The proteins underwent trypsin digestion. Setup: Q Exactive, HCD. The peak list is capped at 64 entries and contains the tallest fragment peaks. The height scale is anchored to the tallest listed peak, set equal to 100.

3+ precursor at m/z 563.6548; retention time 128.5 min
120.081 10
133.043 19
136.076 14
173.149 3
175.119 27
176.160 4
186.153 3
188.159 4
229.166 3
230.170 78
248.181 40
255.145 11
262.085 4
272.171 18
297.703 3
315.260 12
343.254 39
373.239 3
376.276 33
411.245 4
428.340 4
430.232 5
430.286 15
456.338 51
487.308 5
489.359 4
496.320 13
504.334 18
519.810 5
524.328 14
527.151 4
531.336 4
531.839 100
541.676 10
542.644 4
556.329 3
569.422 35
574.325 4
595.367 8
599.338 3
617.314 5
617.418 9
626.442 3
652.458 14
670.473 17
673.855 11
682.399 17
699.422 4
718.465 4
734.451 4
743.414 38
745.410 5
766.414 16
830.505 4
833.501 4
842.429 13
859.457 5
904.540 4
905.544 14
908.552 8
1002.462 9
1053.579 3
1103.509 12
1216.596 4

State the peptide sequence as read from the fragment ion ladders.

Precursor m/z 563.6548, charge 3+, neutral mass 1687.943 Da.

y series read C-terminus first; origin at water plus a proton (19.018):
y1 175.119: +156.101 = R
y2 272.171: +97.052 = P
y 699.422: +427.251 = a gap, left open
y 859.457: +160.035 = C(+57.02)
Last y ion to whole peptide (MH+): 829.49 = a gap, left open

The b ions, taken from the N-terminus, build up from a proton (1.007):
b1 343.254: +342.247 = L/I with the terminal +229.16
b2 456.338: +113.084 = L/I
b3 569.422: +113.084 = L/I
b4 670.473: +101.051 = T
b5 830.505: +160.032 = C(+57.02)

So far the sequence reads (tmt)-LLLTC(cam)C(cam)(427.251 Da)PR, with masses in place of the unread parts. Leu and Ile weigh the same, so both are written L.

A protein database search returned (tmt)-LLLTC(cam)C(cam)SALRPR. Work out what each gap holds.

The gap of 427.251 is SALR, calculated 427.254.
The whole peptide comes to 1687.943 Da, against 1687.943 measured.

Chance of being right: 0.99
Interpreted peaks: {"imm(C(cam))": 133.043, "y1": 175.119, "whole tag": 230.170, "y2-NH3": 255.145, "y2": 272.171, "a1": 315.260, "b1": 343.254, "y3-NH3": 411.245, "a2": 428.340, "y7++": 430.232, "b2": 456.338, "y4-NH3": 524.328, "b3": 569.422, "y5-NH3": 595.367, "y10++": 617.314, "b4-H2O": 652.458, "b4": 670.473, "y11++": 673.855, "y6-NH3": 682.399, "y6": 699.422, "b5": 830.505, "y7-NH3": 842.429, "y7": 859.457, "y8-NH3": 1002.462, "y9-NH3": 1103.509, "y10-NH3": 1216.596}